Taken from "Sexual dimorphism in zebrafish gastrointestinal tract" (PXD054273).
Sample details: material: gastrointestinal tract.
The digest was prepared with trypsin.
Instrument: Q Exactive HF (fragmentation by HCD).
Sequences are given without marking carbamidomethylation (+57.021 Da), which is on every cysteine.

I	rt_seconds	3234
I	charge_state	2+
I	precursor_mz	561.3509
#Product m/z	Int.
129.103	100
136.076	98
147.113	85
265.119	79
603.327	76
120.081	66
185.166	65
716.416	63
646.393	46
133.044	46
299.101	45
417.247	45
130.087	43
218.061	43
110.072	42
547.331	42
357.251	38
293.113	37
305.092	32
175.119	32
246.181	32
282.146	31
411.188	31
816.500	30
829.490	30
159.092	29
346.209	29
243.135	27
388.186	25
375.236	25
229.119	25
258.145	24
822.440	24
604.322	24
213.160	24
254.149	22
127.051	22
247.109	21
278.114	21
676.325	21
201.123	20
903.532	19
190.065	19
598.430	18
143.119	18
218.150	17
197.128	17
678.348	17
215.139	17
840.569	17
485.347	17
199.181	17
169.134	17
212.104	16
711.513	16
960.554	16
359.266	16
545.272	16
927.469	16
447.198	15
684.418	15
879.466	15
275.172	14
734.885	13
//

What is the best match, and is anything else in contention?
[Gln->pyro-Glu]-QAVELLKPIK [99%]

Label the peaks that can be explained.
m/z 129.103: y1-H2O
m/z 130.087: y1-NH3
m/z 147.113: y1
m/z 254.149: a3
m/z 265.119: b3-NH3
m/z 282.146: b3
m/z 357.251: y3
m/z 411.188: b4
m/z 485.347: y4
m/z 598.430: y5
m/z 711.513: y6
m/z 840.569: y7
Probable co-eluting peptide: CGSGIVGMIVK (2+), giving b2 218.061, y2 246.181, b3 305.092, y3 359.266, y5 547.331, y6 646.393, y8 816.500, y9 903.532, y10 960.554